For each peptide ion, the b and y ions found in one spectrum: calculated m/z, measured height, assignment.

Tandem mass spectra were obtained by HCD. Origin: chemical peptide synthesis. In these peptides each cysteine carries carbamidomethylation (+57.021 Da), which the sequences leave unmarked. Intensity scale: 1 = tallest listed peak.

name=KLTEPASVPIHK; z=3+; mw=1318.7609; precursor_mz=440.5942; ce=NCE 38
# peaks
284.172, 1.00 [y2] | 494.309, 0.76 [y4] | 472.277, 0.70 [b4] | 285.168, 0.14 [b5++] | 397.256, 0.14 [y3]
147.113, 0.12 [y1] | 247.658, 0.12 [y4++] | 640.366, 0.11 [b6] | 727.398, 0.09 [b7] | 680.409, 0.08 [y6]
242.186, 0.07 [b2] | 343.234, 0.07 [b3] | 593.377, 0.04 [y5] | 751.446, 0.04 [y7] | 569.329, 0.03 [b5]
424.753, 0.01 [y8++] | 848.499, 0.01 [y8]

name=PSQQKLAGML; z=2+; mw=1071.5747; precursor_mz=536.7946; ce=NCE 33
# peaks
132.102, 1.00 [y1] | 185.092, 0.50 [b2] | 810.447, 0.50 [b8] | 975.529, 0.50 [y9] | 941.487, 0.46 [b9]
263.142, 0.42 [y2] | 441.209, 0.33 [b4] | 313.151, 0.29 [b3] | 569.304, 0.29 [b5] | 632.380, 0.29 [y6]
753.425, 0.25 [b7] | 760.439, 0.21 [y7] | 471.247, 0.17 [b9++] | 888.497, 0.17 [y8] | 391.201, 0.12 [y4]
320.164, 0.08 [y3] | 377.216, 0.08 [b7++]

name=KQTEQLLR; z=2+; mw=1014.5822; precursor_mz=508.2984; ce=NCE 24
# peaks
759.436, 1.00 [y6] | 887.495, 0.94 [y7] | 175.119, 0.18 [y1] | 658.388, 0.15 [y5] | 444.251, 0.13 [y7++]
529.346, 0.13 [y4] | 257.161, 0.09 [b2] | 841.478, 0.07 [b7] | 288.203, 0.06 [y2] | 401.287, 0.06 [y3]
487.251, 0.05 [b4] | 728.394, 0.05 [b6] | 358.208, 0.03 [b3] | 615.310, 0.02 [b5]

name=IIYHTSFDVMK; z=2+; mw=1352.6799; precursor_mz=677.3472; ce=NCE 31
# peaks
827.397, 1.00 [y7] | 482.731, 0.86 [y8++] | 1127.519, 0.70 [y9] | 964.456, 0.67 [y8] | 564.263, 0.63 [y9++]
147.113, 0.56 [y1] | 227.175, 0.56 [b2] | 278.153, 0.48 [y2] | 977.473, 0.42 [b8] | 726.349, 0.39 [y6]
1076.541, 0.32 [b9] | 377.222, 0.21 [y3] | 620.805, 0.18 [y10++] | 527.298, 0.10 [b4] | 492.249, 0.07 [y4]
639.317, 0.06 [y5]

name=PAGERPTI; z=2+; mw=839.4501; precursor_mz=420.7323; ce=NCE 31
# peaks
743.405, 1.00 [y7] | 672.367, 0.57 [y6] | 169.097, 0.10 [b2] | 330.202, 0.06 [y3] | 486.303, 0.03 [y4]
226.119, 0.02 [b3] | 615.346, 0.02 [y5] | 132.102, 0.01 [y1]

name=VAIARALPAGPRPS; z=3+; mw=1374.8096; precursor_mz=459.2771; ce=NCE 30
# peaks
603.359, 1.00 [y12++] | 638.878, 0.82 [y13++] | 681.368, 0.32 [y7] | 513.278, 0.23 [y5] | 546.817, 0.22 [y11++]
584.315, 0.21 [y6] | 341.188, 0.20 [y7++] | 695.456, 0.20 [b7] | 171.113, 0.16 [b2] | 582.372, 0.15 [b6]
456.257, 0.08 [y4] | 203.103, 0.04 [y2] | 291.690, 0.03 [b6++] | 511.335, 0.03 [b5] | 228.632, 0.02 [y4++]
348.232, 0.02 [b7++] | 257.143, 0.01 [y5++] | 865.489, 0.01 [y9]

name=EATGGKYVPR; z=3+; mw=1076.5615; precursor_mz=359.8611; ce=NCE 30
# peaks
272.172, 1.00 [y2] | 534.303, 0.71 [y4] | 388.724, 0.45 [y7++] | 175.119, 0.36 [y1] | 371.240, 0.30 [y3]
439.248, 0.28 [y8++] | 186.124, 0.19 [y3++] | 331.703, 0.08 [y5++] | 776.441, 0.06 [y7] | 136.589, 0.05 [y2++]
719.420, 0.05 [y6] | 474.767, 0.04 [y9++] | 662.398, 0.03 [y5] | 201.087, 0.02 [b2]

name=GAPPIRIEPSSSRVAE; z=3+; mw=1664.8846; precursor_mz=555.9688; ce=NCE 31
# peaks
720.894, 1.00 [y13++] | 769.420, 0.49 [y14++] | 832.416, 0.10 [y8] | 416.712, 0.07 [y8++] | 129.066, 0.05 [b2]
672.367, 0.05 [y12++] | 648.331, 0.02 [y6] | 735.363, 0.02 [y7]